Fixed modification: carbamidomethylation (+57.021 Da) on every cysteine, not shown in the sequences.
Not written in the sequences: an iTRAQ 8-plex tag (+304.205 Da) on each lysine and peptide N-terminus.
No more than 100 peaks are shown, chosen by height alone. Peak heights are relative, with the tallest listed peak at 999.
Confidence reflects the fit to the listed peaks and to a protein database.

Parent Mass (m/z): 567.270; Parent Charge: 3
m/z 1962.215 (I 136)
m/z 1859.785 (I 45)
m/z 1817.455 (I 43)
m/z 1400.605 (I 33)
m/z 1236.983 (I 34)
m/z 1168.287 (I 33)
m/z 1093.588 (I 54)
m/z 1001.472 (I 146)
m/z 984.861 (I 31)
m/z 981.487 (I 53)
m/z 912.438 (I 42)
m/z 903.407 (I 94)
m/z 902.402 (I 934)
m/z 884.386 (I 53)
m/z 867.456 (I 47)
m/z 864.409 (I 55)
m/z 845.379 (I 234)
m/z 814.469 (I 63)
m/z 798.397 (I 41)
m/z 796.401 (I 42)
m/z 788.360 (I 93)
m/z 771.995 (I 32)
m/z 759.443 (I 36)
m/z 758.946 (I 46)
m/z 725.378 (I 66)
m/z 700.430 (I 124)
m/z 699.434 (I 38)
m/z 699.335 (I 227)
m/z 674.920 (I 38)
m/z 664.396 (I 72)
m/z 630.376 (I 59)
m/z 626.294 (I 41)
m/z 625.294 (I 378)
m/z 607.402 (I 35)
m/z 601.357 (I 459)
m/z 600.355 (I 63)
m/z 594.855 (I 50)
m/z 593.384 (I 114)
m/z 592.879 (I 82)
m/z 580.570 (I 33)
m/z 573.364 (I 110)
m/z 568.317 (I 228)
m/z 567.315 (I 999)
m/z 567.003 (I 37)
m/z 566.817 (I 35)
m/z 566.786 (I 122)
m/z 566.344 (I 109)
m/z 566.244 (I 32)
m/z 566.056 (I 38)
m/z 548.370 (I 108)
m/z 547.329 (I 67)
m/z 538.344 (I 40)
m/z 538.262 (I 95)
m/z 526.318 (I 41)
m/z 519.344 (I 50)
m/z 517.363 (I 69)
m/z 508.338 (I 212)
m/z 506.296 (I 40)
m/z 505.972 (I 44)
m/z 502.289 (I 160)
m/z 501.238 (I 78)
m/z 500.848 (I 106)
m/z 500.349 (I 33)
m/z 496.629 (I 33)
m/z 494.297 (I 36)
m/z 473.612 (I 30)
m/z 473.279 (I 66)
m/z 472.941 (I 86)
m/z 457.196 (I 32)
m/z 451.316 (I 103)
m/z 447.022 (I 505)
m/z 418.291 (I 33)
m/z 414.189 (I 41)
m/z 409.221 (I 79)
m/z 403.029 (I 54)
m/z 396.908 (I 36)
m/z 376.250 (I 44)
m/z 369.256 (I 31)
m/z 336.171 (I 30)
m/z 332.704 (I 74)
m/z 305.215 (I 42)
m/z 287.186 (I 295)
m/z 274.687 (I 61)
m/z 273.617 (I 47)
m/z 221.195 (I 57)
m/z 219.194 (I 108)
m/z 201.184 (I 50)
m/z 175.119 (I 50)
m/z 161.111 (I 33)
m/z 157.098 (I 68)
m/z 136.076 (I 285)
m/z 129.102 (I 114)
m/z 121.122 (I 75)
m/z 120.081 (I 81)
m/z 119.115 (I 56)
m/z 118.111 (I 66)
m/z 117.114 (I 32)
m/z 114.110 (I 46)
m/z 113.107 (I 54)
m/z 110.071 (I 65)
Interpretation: AS(ph)GVVGGYSEFSR, 99%
Modifications: phosphorylation on S2
Theoretical neutral mass: 1698.7921 Da
Explained intensity: 42%
Backbone bonds with an ion: 9 of 12
Fragment annotation: reporter ion (113.107), reporter ion (114.110), reporter ion (117.114), reporter ion (118.111), reporter ion (119.115), reporter ion (121.122), int(GV-CO) (129.102), imm. Y (136.076), int(GV) (157.098), y(1) (175.119), cleaved tag (305.215), b(1) (376.250), y(3) (409.221), y(7)-H2O++ (414.189), y(9)++ (501.238), b(3)-H3PO4 (502.289), y(4) (538.262), b(4)-H3PO4 (601.357), y(5) (625.294), y(5) isotope (626.294), b(4) (699.335), b(5)-H3PO4 (700.430), y(6) (788.360), b(7)-H3PO4 (814.469), y(7) (845.379), y(8)-H2O (884.386), y(8) (902.402), y(8) isotope (903.407), y(9) (1001.472)

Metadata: Organism of origin: Phaeodactylum tricornutum. Conditions of this sample: material: cells; fraction: fraction 2. Data acquired on LTQ Orbitrap Velos.